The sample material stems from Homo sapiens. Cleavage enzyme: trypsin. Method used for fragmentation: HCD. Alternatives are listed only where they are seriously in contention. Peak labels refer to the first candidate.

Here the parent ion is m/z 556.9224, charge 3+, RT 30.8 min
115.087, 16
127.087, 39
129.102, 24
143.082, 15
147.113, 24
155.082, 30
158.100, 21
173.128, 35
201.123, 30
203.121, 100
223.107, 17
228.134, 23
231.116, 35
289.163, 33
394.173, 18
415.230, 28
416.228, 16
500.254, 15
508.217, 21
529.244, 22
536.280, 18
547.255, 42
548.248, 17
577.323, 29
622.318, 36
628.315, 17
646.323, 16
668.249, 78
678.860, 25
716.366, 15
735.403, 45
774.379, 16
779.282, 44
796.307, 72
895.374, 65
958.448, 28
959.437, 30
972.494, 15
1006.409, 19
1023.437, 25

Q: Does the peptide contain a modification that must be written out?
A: Yes, the peptide bears carbamidomethylation on C11 and carbamidomethylation on C14.

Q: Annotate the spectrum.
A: y1 (147.113), y3 (394.173), y4 (508.217), y5 (668.249), y6 (796.307), y7 (895.374), y8 (1023.437), b2 (231.116), b6 (547.255), b7 (646.323), b8 (774.379), y1-H2O (129.102), y6-NH3 (779.282), y8-NH3 (1006.409), b6-H2O (529.244), b7-H2O (628.315), a2 (203.121), internal VT-CO (173.128), internal VT (201.123), internal VQ (228.134)

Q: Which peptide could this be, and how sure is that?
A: MVTSAGVQVQC[Carbamidomethyl]NSC[Carbamidomethyl]K, probability 0.99

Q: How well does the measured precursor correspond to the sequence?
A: The calculated m/z is 556.9216, so the error is +1.5 ppm.

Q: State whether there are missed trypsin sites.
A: Zero missed sites.

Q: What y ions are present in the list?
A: y1, y3, y4, y5, y6, y7 and y8.